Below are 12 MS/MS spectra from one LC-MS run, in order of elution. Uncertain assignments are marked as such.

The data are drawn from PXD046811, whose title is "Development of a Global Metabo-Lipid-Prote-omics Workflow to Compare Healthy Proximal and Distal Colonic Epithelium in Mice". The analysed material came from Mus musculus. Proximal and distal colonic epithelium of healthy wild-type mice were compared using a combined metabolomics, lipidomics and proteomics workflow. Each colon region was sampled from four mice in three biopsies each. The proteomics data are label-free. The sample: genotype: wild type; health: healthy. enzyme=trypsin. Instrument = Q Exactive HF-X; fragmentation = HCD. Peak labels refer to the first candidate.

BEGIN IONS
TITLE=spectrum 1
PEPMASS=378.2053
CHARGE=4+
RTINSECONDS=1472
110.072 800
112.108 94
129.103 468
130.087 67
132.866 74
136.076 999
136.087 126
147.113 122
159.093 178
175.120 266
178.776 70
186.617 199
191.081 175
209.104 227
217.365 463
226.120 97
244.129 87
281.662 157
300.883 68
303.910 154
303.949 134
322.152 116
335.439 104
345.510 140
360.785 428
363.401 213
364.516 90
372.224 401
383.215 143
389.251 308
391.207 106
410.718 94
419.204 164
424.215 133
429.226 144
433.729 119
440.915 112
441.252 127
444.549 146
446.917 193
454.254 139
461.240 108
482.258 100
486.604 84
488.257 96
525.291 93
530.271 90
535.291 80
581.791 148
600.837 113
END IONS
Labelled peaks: 147.113 = y1+ +K, 372.224 = y4+ +PGA, 186.617 = y4++, 535.291 = y5+ +Y, 433.729 = y8++ +PPH, 482.258 = y9++ +P, 461.240 = y13+++, 488.257 = b9++, 129.103 = y1-H2O+, 130.087 = y1-NH3+, 530.271 = b5-NH3+, 226.120 = int(PGA), 322.152 = int(PSH), 419.204 = int(PPSH), 429.226 = int(HPPP), 110.072 = imm. H, 136.076 = imm. Y
First choice: KPPSHPPPHYPGAK, probable, 90%
Precursor error: +2.2 ppm
Share of listed intensity explained: 45%
Residues the ladder does not order: P2-H5, P7-H9, P11-A13

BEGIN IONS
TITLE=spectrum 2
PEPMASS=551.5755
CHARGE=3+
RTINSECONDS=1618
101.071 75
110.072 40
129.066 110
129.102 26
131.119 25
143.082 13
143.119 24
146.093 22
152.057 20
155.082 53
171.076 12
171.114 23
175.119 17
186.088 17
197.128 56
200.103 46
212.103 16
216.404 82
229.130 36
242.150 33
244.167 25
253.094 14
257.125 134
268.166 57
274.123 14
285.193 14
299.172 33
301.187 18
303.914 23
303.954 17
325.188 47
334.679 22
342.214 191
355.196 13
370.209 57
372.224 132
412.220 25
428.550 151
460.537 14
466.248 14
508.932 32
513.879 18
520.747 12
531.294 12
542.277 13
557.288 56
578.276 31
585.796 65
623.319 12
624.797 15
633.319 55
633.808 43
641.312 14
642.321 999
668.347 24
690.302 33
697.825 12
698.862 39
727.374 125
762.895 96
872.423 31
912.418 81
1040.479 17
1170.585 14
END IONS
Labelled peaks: 175.119 = y1+ +R, 531.294 = y4+ +QLD, 668.347 = y5+ +H, 334.679 = y5++, 912.418 = y7+ +ED, 690.302 = y11++, 460.537 = y11+++, 513.879 = y12+++ +C[Carbamidomethyl], 274.123 = b2+ +LC[Carbamidomethyl], 101.071 = imm. Q, 110.072 = imm. H
First choice: LC[Carbamidomethyl]HDTNEDHQLDR, probable, 90%
Precursor error: +2.3 ppm
Share of listed intensity explained: 10%
Residues the ladder does not order: H3-N6, E7-D8, Q10-D12

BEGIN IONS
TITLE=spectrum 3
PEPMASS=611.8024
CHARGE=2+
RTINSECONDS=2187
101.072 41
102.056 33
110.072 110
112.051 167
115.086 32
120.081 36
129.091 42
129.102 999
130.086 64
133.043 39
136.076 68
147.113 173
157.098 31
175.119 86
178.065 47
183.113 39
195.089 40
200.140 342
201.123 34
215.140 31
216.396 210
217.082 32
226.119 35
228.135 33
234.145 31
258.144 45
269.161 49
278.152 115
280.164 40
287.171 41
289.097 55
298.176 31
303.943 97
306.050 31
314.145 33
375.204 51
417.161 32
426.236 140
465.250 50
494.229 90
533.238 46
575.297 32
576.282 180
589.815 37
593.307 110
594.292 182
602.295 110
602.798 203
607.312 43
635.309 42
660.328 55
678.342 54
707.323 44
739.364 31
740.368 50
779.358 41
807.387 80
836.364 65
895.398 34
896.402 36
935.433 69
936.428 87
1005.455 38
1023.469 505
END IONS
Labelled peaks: 147.113 = y1+ +K, 278.152 = y2+ +M, 494.229 = y4+ +SE, 607.312 = y5+ +L, 678.342 = y6+ +A, 807.387 = y7+ +E, 936.428 = y8+ +E, 1023.469 = y9+ +S, 576.282 = y10++ +K, 200.140 = b2+ +AK, 287.171 = b3+ +S, 129.102 = y1-H2O+, 130.086 = y1-NH3+, 660.328 = y6-H2O+, 1005.455 = y9-H2O+, 183.113 = b2-NH3+, 269.161 = b3-H2O+, 602.798 = parent-H2O++, 417.161 = int(SEEA), 102.056 = imm. E
First choice: AKSEEALSEMK, confident, 99%
Precursor error: -0.7 ppm
Share of listed intensity explained: 55%
Residues the ladder does not order: S8-E9

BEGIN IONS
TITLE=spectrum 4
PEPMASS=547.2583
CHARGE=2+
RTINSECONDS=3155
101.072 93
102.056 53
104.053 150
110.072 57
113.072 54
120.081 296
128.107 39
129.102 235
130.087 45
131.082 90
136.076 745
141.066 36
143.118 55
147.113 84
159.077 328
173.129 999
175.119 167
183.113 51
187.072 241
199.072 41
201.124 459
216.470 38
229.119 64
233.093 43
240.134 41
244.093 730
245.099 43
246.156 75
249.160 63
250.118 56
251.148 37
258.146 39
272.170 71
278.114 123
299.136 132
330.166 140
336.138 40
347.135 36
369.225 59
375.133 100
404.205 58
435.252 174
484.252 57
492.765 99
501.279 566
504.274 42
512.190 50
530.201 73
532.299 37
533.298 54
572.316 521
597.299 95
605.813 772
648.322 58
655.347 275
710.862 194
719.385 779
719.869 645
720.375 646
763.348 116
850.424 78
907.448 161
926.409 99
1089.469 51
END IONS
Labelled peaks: 175.119 = y1+ +R, 501.279 = y4+ +PTQ, 572.316 = y5+ +A, 719.385 = y6+ +F, 850.424 = y7+ +M, 907.448 = y8+ +G, 187.072 = b2+ +DA, 244.093 = b3+ +G, 375.133 = b4+ +M, 484.252 = y4-NH3+, 159.077 = a2+, 336.138 = int(GMF), 101.072 = imm. Q, 104.053 = imm. M, 120.081 = imm. F
First choice: DAGMFAPTQR, confident, 99%
Precursor error: -0.2 ppm
Share of listed intensity explained: 36%
Residues the ladder does not order: D1-A2, P7-Q9
Probably co-isolated: TGLYNYYDDEKEK, charge 3, m/z 546.58; its peaks: 147.113 = y1+, 648.322 = y5+, 763.348 = y6+, 926.409 = y7+, 1089.469 = y8+

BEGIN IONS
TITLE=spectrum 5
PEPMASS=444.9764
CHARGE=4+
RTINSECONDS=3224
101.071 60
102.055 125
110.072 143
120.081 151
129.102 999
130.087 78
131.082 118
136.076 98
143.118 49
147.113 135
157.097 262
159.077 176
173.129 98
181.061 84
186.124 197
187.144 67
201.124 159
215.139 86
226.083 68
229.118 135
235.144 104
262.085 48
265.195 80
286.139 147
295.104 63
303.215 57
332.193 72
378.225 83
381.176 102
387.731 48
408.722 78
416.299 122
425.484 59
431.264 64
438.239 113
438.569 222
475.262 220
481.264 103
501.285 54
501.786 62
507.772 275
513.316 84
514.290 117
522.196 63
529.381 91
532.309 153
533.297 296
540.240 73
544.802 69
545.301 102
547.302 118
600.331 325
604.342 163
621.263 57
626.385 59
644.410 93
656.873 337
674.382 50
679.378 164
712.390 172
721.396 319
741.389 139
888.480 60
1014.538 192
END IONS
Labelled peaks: 147.113 = y1+ +K, 741.389 = y7+, 129.102 = y1-H2O+, 130.087 = y1-NH3+, 186.124 = y2-H2O+, 679.378 = y13-H2O++, 226.083 = b2-H2O+, 522.196 = b5-NH3+, 621.263 = b6-NH3+, 101.071 = a1+, 102.055 = imm. E, 110.072 = imm. H
First choice: QDGTHVVEAVDATHIGK, possible, 60%; alternatively something unlisted, possible, 40%
Probably co-isolated: QNSLDEDLIRK, charge 3, m/z 444.24; its peaks: 303.215 = y2+, 416.299 = y3+, 529.381 = y4+, 644.410 = y5+, 888.480 = y7+

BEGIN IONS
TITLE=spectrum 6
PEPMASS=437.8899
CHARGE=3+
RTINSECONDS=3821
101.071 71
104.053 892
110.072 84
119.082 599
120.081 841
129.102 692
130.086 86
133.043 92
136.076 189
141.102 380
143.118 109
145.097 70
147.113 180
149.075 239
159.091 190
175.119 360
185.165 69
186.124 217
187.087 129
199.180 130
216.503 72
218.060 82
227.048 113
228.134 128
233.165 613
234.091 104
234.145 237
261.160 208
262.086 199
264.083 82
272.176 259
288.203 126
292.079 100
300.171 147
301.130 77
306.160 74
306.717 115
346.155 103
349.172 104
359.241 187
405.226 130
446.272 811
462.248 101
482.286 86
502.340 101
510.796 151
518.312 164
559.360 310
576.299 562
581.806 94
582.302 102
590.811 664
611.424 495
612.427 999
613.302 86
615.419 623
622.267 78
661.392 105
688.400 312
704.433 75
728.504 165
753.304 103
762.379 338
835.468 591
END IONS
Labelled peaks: 175.119 = y1+ +R, 288.203 = y2+ +I, 359.241 = y3+ +A, 446.272 = y4+ +S, 559.360 = y5+ +I, 688.400 = y6+ +E, 835.468 = y7+ +F, 482.286 = y8++ +K, 510.796 = y9++ +G, 590.811 = y10++ +C[Carbamidomethyl], 292.079 = b2+ +MC[Carbamidomethyl], 753.304 = b6+, 581.806 = y10-H2O++, 582.302 = y10-NH3++, 264.083 = a2+, 346.155 = int(C[Carbamidomethyl]GK), 104.053 = imm. M, 120.081 = imm. F, 133.043 = imm. C(cam)
First choice: MC[Carbamidomethyl]GKFEISAIR, confident, 99%
Precursor error: +0.3 ppm
Share of listed intensity explained: 38%
Residues the ladder does not order: none

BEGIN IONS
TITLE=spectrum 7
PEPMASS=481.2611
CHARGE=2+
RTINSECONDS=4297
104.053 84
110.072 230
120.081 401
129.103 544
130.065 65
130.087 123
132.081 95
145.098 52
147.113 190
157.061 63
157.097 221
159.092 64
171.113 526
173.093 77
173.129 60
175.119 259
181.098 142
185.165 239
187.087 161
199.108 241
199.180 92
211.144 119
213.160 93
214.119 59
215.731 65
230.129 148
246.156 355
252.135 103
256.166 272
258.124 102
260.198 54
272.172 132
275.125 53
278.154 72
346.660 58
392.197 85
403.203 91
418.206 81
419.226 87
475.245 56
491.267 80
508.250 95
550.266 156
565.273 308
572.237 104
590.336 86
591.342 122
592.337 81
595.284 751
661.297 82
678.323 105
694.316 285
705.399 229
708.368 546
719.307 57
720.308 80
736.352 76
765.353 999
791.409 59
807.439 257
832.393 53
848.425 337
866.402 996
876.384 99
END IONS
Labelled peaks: 175.119 = y1+ +R, 246.156 = y2+ +A, 678.323 = y6+, 791.409 = y7+ +L, 171.113 = b2+ +GI, 661.297 = y6-NH3+, 104.053 = imm. M
First choice: GILTSPM[Oxidation]AR, probable, 90%
Precursor error: +1.4 ppm
Share of listed intensity explained: 12%
Residues the ladder does not order: G1-I2, T4-M7

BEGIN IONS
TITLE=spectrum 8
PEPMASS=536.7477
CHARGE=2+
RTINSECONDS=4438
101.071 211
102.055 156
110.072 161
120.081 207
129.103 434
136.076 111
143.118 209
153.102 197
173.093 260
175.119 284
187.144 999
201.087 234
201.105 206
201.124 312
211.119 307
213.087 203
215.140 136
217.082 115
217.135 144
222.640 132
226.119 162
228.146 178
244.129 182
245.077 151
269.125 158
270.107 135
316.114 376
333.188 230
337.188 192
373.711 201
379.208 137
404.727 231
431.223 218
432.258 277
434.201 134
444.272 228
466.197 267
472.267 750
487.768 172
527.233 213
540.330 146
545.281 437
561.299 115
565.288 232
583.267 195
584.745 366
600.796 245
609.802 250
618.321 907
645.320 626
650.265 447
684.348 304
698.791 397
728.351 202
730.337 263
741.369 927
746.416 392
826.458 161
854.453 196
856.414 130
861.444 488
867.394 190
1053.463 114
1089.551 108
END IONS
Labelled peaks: 379.208 = y3+ +GRF, 565.288 = y4+ +W, 728.351 = y5+ +Y, 856.414 = y6+ +Q, 217.082 = b2+ +TD, 101.071 = imm. Q, 120.081 = imm. F, 136.076 = imm. Y
First choice: TDQYWGRF, probable, 90%
Precursor error: +3.2 ppm
Share of listed intensity explained: 8%
Residues the ladder does not order: T1-D2, G6-F8
Probably co-isolated: ARPFPDGLAEDIDKGEVSAR, charge 4, m/z 536.53; its peaks: 175.119 = y1+, 228.146 = b2+, 333.188 = y3+, 432.258 = y4+, 472.267 = b4+, 561.299 = y5+, 618.321 = y6+, 684.348 = b6+, 741.369 = b7+, 746.416 = y7+, 854.453 = b8+, 861.444 = y8+, 1089.551 = y10+

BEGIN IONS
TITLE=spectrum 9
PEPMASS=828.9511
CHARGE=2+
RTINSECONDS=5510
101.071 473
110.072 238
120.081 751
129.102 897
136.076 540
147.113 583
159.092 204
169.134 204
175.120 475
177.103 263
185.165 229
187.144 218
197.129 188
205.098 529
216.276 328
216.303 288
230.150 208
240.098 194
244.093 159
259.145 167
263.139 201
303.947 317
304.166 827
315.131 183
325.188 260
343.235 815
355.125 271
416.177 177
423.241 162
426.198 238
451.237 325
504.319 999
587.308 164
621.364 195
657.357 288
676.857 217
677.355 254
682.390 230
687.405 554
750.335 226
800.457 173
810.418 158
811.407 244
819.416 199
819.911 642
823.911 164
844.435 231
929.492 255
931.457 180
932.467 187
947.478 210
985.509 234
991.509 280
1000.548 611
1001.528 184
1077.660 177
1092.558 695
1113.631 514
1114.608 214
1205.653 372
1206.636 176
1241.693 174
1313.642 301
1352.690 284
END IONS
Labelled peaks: 175.120 = y1+ +R, 800.457 = y7+, 929.492 = y8+ +E, 1000.548 = y9+ +A, 1113.631 = y10+ +L, 621.364 = y11++ +K, 315.131 = b3+ +DAQ, 416.177 = b4+ +T, 657.357 = b6+ +KL, 101.071 = imm. Q
First choice: DAQTKLAELEAALQR, probable, 90%
Precursor error: +2.0 ppm
Share of listed intensity explained: 16%
Residues the ladder does not order: D1-Q3, L9-Q14

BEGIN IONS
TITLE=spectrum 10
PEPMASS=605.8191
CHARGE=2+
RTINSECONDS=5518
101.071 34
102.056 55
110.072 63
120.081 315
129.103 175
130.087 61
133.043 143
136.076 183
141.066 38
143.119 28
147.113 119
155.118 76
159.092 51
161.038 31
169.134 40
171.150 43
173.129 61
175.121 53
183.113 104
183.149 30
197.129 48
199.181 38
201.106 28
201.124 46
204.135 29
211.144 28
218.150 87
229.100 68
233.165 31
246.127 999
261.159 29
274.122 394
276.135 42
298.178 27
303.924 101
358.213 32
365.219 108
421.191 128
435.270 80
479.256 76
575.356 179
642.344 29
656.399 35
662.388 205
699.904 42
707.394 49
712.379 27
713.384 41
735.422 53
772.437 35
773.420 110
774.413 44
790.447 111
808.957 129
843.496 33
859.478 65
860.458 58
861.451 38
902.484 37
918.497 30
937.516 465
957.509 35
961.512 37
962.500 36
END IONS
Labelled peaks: 147.113 = y1+ +K, 218.150 = y2+ +A, 365.219 = y3+ +F, 575.356 = y5+ +PL, 662.388 = y6+ +S, 790.447 = y7+ +Q, 937.516 = y8+ +F, 274.122 = b2+ +C[Carbamidomethyl]L, 421.191 = b3+ +F, 129.103 = y1-H2O+, 130.087 = y1-NH3+, 201.124 = y2-NH3+, 772.437 = y7-H2O+, 773.420 = y7-NH3+, 133.043 = a1+, 246.127 = a2+, 183.149 = int(PL-CO), 211.144 = int(PL), 233.165 = int(LF-CO), 261.159 = int(LF), 276.135 = int(FQ), 298.178 = int(SPL), 358.213 = int(PLF), 101.071 = imm. Q, 120.081 = imm. F
First choice: C[Carbamidomethyl]LFQSPLFAK, confident, 99%
Precursor error: +1.7 ppm
Share of listed intensity explained: 65%
Residues the ladder does not order: C1-L2, P6-L7

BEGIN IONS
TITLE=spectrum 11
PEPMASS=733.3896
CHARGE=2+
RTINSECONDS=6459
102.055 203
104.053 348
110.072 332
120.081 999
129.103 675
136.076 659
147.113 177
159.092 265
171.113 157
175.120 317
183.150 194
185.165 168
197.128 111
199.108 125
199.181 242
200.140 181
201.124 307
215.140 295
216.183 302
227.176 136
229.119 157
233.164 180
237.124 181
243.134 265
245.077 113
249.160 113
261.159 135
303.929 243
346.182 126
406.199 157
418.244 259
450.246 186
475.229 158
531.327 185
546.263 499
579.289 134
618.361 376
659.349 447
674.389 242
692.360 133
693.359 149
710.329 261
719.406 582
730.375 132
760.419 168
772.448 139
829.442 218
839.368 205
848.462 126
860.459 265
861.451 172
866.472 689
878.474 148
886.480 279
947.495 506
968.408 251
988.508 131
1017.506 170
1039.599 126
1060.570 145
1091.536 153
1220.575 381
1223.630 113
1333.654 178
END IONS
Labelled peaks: 175.120 = y1+ +R, 674.389 = y6+, 860.459 = y7+ +W, 947.495 = y8+ +S, 1060.570 = y9+ +L, 1223.630 = y10+ +Y, 243.134 = b2+ +EL, 406.199 = b3+ +Y, 102.055 = a1+, 215.140 = a2+, 136.076 = imm. Y, 159.092 = imm. W
First choice: ELYLSWGSILER, confident, 99%
Precursor error: +2.3 ppm
Share of listed intensity explained: 21%
Residues the ladder does not order: E1-L2, G7-E11

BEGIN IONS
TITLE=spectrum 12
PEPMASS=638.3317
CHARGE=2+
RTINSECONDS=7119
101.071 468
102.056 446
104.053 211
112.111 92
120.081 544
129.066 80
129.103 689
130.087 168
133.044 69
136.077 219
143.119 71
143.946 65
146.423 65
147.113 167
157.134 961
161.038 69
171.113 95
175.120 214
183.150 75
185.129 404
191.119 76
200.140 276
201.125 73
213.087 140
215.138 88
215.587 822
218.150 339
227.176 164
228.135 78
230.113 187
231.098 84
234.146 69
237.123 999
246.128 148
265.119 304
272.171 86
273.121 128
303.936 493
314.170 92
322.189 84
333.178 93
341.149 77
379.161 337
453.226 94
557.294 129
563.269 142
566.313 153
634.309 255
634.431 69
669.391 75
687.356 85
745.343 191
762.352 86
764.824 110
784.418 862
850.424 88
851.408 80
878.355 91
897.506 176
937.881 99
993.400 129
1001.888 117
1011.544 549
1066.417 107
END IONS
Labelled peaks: 175.120 = y1+ +R, 322.189 = y2+ +F, 453.226 = y3+ +M, 566.313 = y4+ +I, 784.418 = y6+ +FA, 897.506 = y7+ +I, 1011.544 = y8+ +N, 265.119 = b2+ +TY, 379.161 = b3+ +N, 237.123 = a2+, 104.053 = imm. M, 120.081 = imm. F, 136.077 = imm. Y
First choice: TYNIFAIMFR, confident, 99%
Precursor error: +0.5 ppm
Share of listed intensity explained: 34%
Residues the ladder does not order: T1-Y2, F5-A6